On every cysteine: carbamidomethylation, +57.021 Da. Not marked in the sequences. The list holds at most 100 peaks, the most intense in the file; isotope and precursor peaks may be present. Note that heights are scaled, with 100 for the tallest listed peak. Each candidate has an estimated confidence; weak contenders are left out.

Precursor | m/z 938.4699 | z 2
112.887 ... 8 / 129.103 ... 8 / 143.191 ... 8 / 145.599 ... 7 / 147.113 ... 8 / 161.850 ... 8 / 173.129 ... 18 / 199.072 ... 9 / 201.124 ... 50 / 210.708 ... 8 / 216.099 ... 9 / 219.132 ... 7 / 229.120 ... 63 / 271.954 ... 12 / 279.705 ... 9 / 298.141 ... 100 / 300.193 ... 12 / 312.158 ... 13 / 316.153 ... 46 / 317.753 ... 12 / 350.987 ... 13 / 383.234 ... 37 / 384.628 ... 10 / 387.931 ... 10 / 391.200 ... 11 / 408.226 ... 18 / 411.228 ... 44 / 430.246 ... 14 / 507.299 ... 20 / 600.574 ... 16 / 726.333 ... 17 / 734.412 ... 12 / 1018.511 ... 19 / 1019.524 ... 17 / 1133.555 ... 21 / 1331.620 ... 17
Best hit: VESLVNTN[Deamidated]GGPYHVNFK
Est. probability: 90%
Mods: deamidation on N8
Calculated mass: 1874.9163 Da
Protein's organism: Homo sapiens
Measured neutral mass: 1874.925 Da
Assigned peaks:
- 129.103: y1-H2O
- 147.113: y1
- 201.124: a2
- 216.099: internal NT
- 229.120: b2
- 298.141: b3-H2O
- 300.193: internal SLV
- 316.153: b3
- 391.200: y3-NH3
- 408.226: y3
- 411.228: b4-H2O
- 507.299: y4
- 726.333: b14-NH3 2+
- 1018.511: y9
- 1133.555: y10
- 1331.620: y12-NH3

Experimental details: The sample analysed here came from Homo sapiens. Enzyme used for proteolysis: trypsin. Ions fragmented via HCD.